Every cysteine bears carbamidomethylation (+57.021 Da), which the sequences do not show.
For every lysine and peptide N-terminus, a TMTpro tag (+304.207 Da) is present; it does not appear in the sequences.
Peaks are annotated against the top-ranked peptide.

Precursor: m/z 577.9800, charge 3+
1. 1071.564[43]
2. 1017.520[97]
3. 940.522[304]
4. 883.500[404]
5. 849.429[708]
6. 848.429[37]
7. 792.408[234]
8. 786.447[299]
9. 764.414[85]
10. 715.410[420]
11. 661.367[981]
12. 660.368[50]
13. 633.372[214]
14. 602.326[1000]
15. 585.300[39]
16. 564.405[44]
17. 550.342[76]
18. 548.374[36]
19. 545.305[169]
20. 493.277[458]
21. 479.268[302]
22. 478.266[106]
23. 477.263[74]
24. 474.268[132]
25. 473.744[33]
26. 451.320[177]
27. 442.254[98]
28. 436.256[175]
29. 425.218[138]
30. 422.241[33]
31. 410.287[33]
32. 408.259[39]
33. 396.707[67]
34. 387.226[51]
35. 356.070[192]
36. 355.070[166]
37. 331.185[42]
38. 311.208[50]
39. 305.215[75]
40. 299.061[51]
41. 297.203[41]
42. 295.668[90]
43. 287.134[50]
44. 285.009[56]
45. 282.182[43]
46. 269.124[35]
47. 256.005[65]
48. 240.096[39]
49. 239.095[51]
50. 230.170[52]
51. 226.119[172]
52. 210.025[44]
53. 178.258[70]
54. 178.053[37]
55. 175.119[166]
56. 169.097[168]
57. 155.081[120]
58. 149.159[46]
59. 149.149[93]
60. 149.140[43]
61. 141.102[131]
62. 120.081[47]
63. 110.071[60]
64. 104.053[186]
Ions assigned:
imm M 104.05
int(PA-CO) 141.10
int(GP) 155.08
int(PA) 169.10
y1 175.12
int(GPA) 226.12
int(PAL) 282.18
y2-NH3 287.13
intact tag 305.22
a1 408.26
b1 436.26
y9^2 442.25
y4 474.27
b2 493.28
y5 545.31
y6-NH3 585.30
y6 602.33
a4 633.37
b4 661.37
y7 715.41
a5 764.41
y8 786.45
b5 792.41
b6 849.43
y9 883.50
y10 940.52
b8 1017.52
y11 1071.56
Matches:
#1 MGPAMGPALGAGIER [99%]
Calculated mass: 1730.9132 Da
Mass error: +2.8 ppm
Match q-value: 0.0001
Taxon: Mus musculus
Precursor neutral mass: 1730.918 Da

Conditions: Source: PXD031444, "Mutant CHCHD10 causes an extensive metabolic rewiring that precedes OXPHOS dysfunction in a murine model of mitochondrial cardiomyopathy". The sample was obtained from Mus musculus. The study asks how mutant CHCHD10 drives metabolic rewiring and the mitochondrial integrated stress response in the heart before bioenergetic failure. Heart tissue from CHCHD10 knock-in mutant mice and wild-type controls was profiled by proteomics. Sample details: material: heart. Proteins were cut into peptides with trypsin. Setup: Orbitrap Fusion Lumos, HCD.